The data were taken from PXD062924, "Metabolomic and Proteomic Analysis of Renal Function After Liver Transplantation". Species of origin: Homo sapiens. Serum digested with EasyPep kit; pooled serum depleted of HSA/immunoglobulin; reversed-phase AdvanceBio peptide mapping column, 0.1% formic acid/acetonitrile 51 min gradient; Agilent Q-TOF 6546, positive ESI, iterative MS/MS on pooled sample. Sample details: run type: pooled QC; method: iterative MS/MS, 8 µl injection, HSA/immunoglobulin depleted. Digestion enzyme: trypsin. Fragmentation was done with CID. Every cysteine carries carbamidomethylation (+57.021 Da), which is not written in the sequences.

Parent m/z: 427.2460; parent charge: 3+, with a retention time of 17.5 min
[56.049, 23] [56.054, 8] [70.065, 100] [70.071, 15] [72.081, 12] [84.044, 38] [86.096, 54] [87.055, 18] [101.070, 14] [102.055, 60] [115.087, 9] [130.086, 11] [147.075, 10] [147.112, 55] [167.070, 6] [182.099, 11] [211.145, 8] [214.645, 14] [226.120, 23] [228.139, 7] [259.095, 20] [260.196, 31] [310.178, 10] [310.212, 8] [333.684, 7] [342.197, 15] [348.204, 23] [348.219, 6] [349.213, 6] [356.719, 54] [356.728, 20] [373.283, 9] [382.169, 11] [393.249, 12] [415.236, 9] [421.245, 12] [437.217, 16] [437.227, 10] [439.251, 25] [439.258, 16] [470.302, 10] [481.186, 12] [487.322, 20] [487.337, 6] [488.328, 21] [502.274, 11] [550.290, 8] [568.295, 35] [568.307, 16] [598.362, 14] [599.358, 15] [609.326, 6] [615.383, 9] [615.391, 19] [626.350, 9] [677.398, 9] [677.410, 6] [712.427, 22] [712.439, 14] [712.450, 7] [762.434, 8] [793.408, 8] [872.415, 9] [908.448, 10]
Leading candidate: PLVEEPQNLIK, 0.99
Modifications: none | Chemical formula: C58H98N14O18 | Monoisotopic mass: 1278.7184 Da | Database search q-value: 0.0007 | From protein: Albumin (ALB, P02768) | Measured neutral mass: 1278.716 Da | Order not shown by the fragments: P1-L2
Matched peaks:
| m/z | ion |
|---|---|
| 70.065 | immonium P |
| 102.055 | immonium E |
| 147.112 | y1 |
| 356.719 | y6++ |
| 86.096 | immonium L/I |
| 84.044 | immonium E-H2O |
| 568.295 | b5 |
| 260.196 | y2 |
| 226.120 | int PQ |
| 348.204 | y6-NH3++ |
| 487.322 | y4 |
| 87.055 | immonium N |
| 439.258 | b4 |
| 712.439 | y6 |
| 598.362 | y5-NH3 |
| 101.070 | immonium Q |
| 72.081 | immonium V |
| 421.245 | y7++ |
| 130.086 | y1-NH3 |
| 470.302 | y4-NH3 |
| 373.283 | y3 |
| 615.383 | y5 |
| 211.145 | b2 |
| 550.290 | b5-H2O |
| 793.408 | b7 |
| 310.212 | b3 |